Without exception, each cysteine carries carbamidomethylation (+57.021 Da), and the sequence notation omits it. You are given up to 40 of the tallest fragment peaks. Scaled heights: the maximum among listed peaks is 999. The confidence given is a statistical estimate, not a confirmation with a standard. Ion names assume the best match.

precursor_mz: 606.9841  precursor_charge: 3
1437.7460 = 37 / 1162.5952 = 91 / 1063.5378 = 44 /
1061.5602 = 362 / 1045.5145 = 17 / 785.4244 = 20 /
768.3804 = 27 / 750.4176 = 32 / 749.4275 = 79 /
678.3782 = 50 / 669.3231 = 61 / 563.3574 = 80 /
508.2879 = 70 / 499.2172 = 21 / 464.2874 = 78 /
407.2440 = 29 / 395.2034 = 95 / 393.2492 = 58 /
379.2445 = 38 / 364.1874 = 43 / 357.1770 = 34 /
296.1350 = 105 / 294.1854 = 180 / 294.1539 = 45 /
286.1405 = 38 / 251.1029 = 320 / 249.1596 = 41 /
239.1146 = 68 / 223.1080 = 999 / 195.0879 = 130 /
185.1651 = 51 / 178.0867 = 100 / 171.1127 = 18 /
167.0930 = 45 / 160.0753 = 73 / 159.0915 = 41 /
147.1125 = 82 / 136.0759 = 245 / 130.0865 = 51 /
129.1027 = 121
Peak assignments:
- 223.11: a2
- 1061.56: y10
- 251.10: b2
- 136.08: Y immonium
- 294.19: y2
- 195.09: int GH
- 129.10: y1-H2O
- 296.14: int GHT
- 395.20: int VGHT
- 1162.60: y11
- 147.11: y1
- 563.36: y5
- 749.43: y7
- 464.29: y4
- 239.11: int HT
- 669.32: b13-H2O^2
- 393.25: y3
- 130.09: y1-NH3
- 678.38: y6
- 167.09: int GH-CO
- 294.15: int VGH
- 364.19: b3
- 286.14: int TPS
- 1437.75: y14-H2O
- 357.18: int ADVA
- 499.22: int PSQAD
- 171.11: int VA
ID: SYIVGHTPSQADVAVFK
Confidence: 99%
Theoretical neutral mass: 1817.9312 Da; Neutral mass: 1817.930 Da; Order not shown by the fragments: S1-Y2, V4-H6, P8-Q10

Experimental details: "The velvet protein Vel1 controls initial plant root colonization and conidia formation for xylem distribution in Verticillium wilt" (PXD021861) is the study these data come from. The biological material was derived from Verticillium dahliae JR2. Recorded for this sample: strain: JR2; material: mycelium; medium: potato dextrose medium; time: 72 h growth; extract: GFP-Trap affinity pull-down. Proteins were subjected to digestion with trypsin. Data were collected on Q Exactive HF. Fragments with a clear isotope pattern were recalculated as singly charged ions.